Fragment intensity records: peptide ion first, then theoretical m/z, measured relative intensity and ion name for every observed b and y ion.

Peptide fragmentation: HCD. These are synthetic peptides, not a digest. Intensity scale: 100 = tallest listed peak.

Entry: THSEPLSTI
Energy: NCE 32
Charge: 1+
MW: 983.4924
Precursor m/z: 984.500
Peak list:
239.114:100[b2+] 320.182:6[y3+] 326.146:34[b3+] 455.188:73[b4+] 530.318:50[y5+]
665.325:17[b6+] 752.357:8[b7+] 883.452:9[y8+]
END

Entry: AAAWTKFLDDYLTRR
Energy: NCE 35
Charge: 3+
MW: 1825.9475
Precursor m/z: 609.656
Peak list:
143.081:40[b2+] 175.119:18[y1+] 214.119:13[b3+] 354.711:46[y5++] 400.198:5[b4+]
412.225:30[y6++] 432.268:3[y3+] 469.738:4[y7++] 501.246:2[b5+] 526.280:10[y8++]
545.352:2[y4+] 599.814:47[y9++] 663.862:48[y10++] 708.415:12[y5+] 714.386:100[y11++]
776.409:2[b7+] 807.425:43[y12++] 823.442:8[y6+] 842.944:37[y13++] 878.462:7[y14++]
938.469:1[y7+] 1004.520:1[b9+] 1119.547:1[b10+] 1198.621:1[y9+]
END

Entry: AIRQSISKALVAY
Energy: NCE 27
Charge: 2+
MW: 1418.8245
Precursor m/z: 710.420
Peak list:
182.081:16[y1+] 185.128:19[b2+] 253.118:21[y2+] 341.230:13[b3+] 352.187:9[y3+]
442.769:13[b8++] 465.271:4[y4+] 469.288:52[b4+] 478.288:71[b9++] 534.830:84[b10++]
584.364:100[b11++] 619.883:66[b12++] 669.404:64[b6+] 751.435:3[y7+] 756.436:39[b7+]
884.531:29[b8+] 955.568:28[b9+] 1068.652:22[b10+] 1079.609:2[y10+] 1167.721:6[b11+]
END

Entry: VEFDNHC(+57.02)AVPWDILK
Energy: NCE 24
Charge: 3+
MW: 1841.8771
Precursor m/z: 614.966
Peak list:
147.113:2[y1+] 229.118:33[b2+] 260.197:2[y2+] 373.281:3[y3+] 386.224:18[y6++]
451.677:2[b7++] 487.195:11[b8++] 488.308:1[y4+] 536.729:5[b9++] 619.821:2[y10++]
674.387:2[y5+] 676.843:6[y11++] 678.296:1[b11++] 734.356:8[y12++] 771.440:49[y6+]
807.890:100[y13++] 870.508:3[y7+] 872.412:31[y14++] 941.545:3[y8+] 973.383:13[b8+]
1072.452:8[b9+] 1101.576:2[y9+]
END

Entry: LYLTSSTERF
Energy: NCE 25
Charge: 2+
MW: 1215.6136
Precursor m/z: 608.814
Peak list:
166.086:2[y1+] 277.155:100[b2+] 322.187:3[y2+] 390.239:18[b3+] 414.198:1[y7++]
451.230:3[y3+] 470.740:9[y8++] 491.286:8[b4+] 526.275:3[b9++] 552.278:10[y4+]
578.318:1[b5+] 639.310:18[y5+] 726.342:42[y6+] 827.389:73[y7+] 940.473:78[y8+]
1103.537:8[y9+]
END